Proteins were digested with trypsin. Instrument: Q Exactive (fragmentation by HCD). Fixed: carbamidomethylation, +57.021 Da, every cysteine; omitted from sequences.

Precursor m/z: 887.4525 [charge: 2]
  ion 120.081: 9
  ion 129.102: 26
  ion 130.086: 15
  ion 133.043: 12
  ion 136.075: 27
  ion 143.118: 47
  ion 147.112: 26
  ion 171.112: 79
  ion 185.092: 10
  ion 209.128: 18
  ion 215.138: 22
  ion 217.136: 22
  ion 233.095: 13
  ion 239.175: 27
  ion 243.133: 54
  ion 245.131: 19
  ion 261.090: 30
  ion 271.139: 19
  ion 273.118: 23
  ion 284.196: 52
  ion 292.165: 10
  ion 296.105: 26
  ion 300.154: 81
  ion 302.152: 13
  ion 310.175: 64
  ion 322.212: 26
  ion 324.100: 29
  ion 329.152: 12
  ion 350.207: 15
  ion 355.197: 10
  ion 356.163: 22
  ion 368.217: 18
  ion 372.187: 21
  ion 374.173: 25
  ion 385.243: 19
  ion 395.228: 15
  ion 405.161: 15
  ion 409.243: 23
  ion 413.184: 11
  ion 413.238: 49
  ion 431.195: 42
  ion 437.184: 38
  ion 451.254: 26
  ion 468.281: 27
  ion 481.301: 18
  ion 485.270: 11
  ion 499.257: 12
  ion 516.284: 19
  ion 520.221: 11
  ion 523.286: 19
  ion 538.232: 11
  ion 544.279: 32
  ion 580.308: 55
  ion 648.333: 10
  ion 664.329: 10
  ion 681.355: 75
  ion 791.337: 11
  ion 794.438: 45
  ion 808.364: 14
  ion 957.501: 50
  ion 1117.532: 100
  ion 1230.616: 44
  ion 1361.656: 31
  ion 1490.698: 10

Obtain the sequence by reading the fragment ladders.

Neutral precursor mass: 1772.890 Da, from m/z 887.4525 at charge 2+.

y ladder, read from the C-terminal end, beginning with water plus a proton (19.018):
y1 147.112: +128.094 = K
y2 310.175: +163.063 = Y
y3 409.243: +99.068 = V
y4 523.286: +114.043 = N
y5 580.308: +57.022 = G
y6 681.355: +101.047 = T
y7 794.438: +113.083 = L/I
y8 957.501: +163.063 = Y
y9 1117.532: +160.031 = C(+57.02)
y10 1230.616: +113.084 = L/I
y11 1361.656: +131.040 = M
y12 1490.698: +129.042 = E
What remains between the final y ion and the whole peptide (MH+)? 283.20 = an open gap

b series, N-terminal residue first, counted from a proton (1.007):
b2 171.112: +170.105 = tentatively A + V, or G + L/I, order unknown
b3 284.196: +113.084 = L/I
b4 413.238: +129.042 = E
b5 544.279: +131.041 = M

These singly charged ions give only part of the sequence: [gap 170.105]LEMLCYLTGNVYK. I and L are not distinguished.

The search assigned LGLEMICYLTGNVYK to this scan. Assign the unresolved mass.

LG weighs 170.106, for the gap of 170.105.
Peptide mass: 1772.884 Da (calculated).

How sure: probable
Peak annotations: y1-H2O = 129.10, y1-NH3 = 130.09, imm C(cam) = 133.04, imm Y = 136.08, a2 = 143.12, y1 = 147.11, b2 = 171.11, LT internal = 215.14, MI-CO internal = 217.14, EM-CO internal = 233.10, LE internal = 243.13, MI internal = 245.13, EM internal = 261.09, GNV internal = 271.14, TGN internal = 273.12, b3 = 284.20, y2-H2O = 292.17, CY-CO internal = 296.11, GLE internal = 300.15, y2 = 310.18, CY internal = 324.10, LEM-H2O internal = 356.16, TGNV internal = 372.19, LEM internal = 374.17, a4 = 385.24, b4-H2O = 395.23, MIC internal = 405.16, y3 = 409.24, b4 = 413.24, GLEM internal = 431.20, ICY internal = 437.18, a5 = 516.28, y4 = 523.29, CYLT internal = 538.23, b5 = 544.28, y5 = 580.31, y6-NH3 = 664.33, y6 = 681.36, y7 = 794.44, y8 = 957.50, y9 = 1117.53, y10 = 1230.62, y11 = 1361.66, y12 = 1490.70